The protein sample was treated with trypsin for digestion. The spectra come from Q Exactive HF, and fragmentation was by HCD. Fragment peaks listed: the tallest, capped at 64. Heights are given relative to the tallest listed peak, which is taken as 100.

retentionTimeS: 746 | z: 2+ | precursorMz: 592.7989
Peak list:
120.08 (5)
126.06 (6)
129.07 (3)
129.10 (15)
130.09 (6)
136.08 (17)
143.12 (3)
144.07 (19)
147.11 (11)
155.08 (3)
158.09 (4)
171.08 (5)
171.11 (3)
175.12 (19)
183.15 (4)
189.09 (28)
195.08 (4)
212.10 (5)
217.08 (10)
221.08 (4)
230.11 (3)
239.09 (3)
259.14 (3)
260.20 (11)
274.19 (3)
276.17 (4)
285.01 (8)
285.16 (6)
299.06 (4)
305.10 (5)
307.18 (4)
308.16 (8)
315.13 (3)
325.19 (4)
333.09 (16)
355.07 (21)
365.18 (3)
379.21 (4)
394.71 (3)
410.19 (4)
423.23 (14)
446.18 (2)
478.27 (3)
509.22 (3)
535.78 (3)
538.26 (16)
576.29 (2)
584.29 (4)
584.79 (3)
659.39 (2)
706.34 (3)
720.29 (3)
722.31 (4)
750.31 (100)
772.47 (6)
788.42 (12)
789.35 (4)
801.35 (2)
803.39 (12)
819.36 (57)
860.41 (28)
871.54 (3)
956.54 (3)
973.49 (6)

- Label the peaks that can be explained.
  175.12: y1; 274.19: y2; 706.34: y6; 803.39: y7; 860.41: y8; 973.49: y9; 535.78: y10^2; 212.10: b2; 325.19: b3; 158.09: y1-NH3; 195.08: b2-NH3; 307.18: b3-H2O; 308.16: b3-NH3; 365.18: b4-NH3

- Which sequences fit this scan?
  NPLGPSESEVR (near certain)